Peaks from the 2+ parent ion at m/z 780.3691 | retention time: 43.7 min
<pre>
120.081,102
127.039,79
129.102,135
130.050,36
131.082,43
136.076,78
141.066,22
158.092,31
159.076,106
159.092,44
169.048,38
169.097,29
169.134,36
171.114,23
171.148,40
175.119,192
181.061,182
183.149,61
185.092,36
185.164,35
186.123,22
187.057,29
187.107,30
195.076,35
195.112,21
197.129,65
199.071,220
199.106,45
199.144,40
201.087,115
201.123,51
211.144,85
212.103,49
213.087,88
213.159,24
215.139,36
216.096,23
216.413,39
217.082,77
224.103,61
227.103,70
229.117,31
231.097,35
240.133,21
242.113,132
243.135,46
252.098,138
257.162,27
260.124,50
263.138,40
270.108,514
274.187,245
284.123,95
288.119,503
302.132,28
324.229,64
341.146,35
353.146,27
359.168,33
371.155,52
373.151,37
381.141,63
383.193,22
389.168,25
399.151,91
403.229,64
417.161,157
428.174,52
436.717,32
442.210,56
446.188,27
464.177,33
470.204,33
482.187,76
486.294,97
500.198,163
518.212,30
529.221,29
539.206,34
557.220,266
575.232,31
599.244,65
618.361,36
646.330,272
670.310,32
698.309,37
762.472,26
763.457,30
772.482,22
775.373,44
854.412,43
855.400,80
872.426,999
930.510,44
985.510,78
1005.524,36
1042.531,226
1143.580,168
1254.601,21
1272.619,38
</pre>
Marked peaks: 175.119 (y(1)+), 274.187 (y(2)+), 403.229 (y(3)+), 646.330 (y(5)+), 775.373 (y(6)+), 872.426 (y(7)+), 436.717 (y(7)++), 985.510 (y(8)+), 1042.531 (y(9)+), 1143.580 (y(10)+), 1272.619 (y(11)+), 130.050 (b(1)+), 217.082 (b(2)+), 288.119 (b(3)+), 417.161 (b(4)+), 518.212 (b(5)+), 575.232 (b(6)+), 158.092 (y(1)-NH3+), 257.162 (y(2)-NH3+), 854.412 (y(7)-H2O+), 855.400 (y(7)-NH3+), 1254.601 (y(11)-H2O+), 199.071 (b(2)-H2O+), 270.108 (b(3)-H2O+), 399.151 (b(4)-H2O+), 500.198 (b(5)-H2O+), 557.220 (b(6)-H2O+), 670.310 (b(7)-H2O+), 260.124 (a(3)+), 389.168 (a(4)+), 131.082 (int(SA-CO)), 141.066 (int(SA-H2O)), 159.076 (int(SA)), 171.114 (int(GL)), 183.149 (int(LP-CO)), 199.106 (int(PE-CO)), 201.087 (int(AE)), 201.123 (int(EV-CO)), 211.144 (int(LP)), 213.087 (int(ET-H2O)), 227.103 (int(PE)), 229.117 (int(EV)), 231.097 (int(ET)), 284.123 (int(PEG)), 302.132 (int(AET)), 373.151 (int(EGW)), 470.204 (int(PEGW)), 599.244 (int(PEGWE)), 159.092 (W immonium)
Top candidate: [+42.0106]-SSAETGLPEGWEVR - very strong, 99%
Formula: C67H102N18O25; Monoisotopic mass: 1558.7264 Da; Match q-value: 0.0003; Precursor neutral mass: 1558.724 Da; Order not fixed by the main ion series: G10-W11

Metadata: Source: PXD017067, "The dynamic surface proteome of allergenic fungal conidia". Sample conditions: organism: Alternaria alternata; material: resting conidia. Proteins were subjected to digestion with trypsin. The instrument used was Q Exactive.